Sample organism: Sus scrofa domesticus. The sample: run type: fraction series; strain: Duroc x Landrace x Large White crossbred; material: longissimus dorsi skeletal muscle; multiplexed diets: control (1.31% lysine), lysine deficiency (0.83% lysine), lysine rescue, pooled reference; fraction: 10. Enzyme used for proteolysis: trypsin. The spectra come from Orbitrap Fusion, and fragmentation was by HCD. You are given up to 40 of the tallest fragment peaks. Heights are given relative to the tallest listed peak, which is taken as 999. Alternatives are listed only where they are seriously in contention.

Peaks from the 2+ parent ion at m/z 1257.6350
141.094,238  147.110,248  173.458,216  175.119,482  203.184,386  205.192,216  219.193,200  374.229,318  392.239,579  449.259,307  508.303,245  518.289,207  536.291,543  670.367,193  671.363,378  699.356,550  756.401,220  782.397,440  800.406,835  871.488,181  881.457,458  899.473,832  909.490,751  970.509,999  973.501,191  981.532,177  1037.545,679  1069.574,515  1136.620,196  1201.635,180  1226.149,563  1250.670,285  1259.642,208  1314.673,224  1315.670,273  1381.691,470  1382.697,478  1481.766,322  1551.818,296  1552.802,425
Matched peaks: 175.119 is y_1; 392.239 is b_1; 449.259 is b_2; 508.303 is a_3; 518.289 is b_3-H2O; 536.291 is b_3; 671.363 is a_4; 699.356 is b_4; 782.397 is b_5-H2O; 800.406 is b_5; 881.457 is b_6-H2O; 899.473 is b_6; 970.509 is b_7; 1069.574 is b_8; 1381.691 is y_15-CH4SO; 1382.697 is y_15-CH4SO 13C
Putative peptide: [+304.2054]-SGSYTVAVM[+15.9949]NVGAPAAGMNAAVR - 0.45 / [+304.2054]-SGSYTVAVMNVGAPAAGM[+15.9949]NAAVR - 0.45
The site of the modification is ambiguous.